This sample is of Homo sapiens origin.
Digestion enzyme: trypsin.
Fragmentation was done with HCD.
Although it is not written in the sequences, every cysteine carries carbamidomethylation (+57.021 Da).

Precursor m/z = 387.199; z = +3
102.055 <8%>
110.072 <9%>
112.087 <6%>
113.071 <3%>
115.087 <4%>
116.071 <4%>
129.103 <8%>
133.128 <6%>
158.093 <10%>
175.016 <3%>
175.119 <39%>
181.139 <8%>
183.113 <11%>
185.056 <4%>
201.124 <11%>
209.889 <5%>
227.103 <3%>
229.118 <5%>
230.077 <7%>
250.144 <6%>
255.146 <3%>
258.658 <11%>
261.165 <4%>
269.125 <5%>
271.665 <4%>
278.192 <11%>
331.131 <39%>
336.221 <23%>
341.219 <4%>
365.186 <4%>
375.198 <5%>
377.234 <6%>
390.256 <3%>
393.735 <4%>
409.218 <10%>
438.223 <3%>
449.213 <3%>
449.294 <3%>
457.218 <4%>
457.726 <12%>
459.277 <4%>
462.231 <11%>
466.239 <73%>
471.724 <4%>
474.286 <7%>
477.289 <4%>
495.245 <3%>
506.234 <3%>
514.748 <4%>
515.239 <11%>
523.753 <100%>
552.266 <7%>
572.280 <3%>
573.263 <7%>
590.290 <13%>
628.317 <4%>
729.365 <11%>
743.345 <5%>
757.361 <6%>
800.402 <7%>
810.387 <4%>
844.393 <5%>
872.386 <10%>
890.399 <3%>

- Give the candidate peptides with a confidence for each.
  1. LDNARQSAER (99%)

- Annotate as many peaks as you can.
  y1+	175.119
y3+	375.198
y4+	462.231
y5+	590.290
y7++	409.218
y8++	466.239
y9++	523.753
b2+	229.118
y1-NH3+	158.093
y5-H2O+	572.280
y5-NH3+	573.263
y6-NH3+	729.365
y6-NH3++	365.186
y7-NH3+	800.402
y8-NH3++	457.726
y9-H2O++	514.748
y9-NH3++	515.239
a2+	201.124
internal-DN	230.077
internal-DNAR	457.218
Imm-E	102.055
Imm-R-NH3	112.087

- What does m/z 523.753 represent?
  Assignment for m/z 523.753: y9++, i.e. the last 9 residues (DNARQSAER), charge 2+.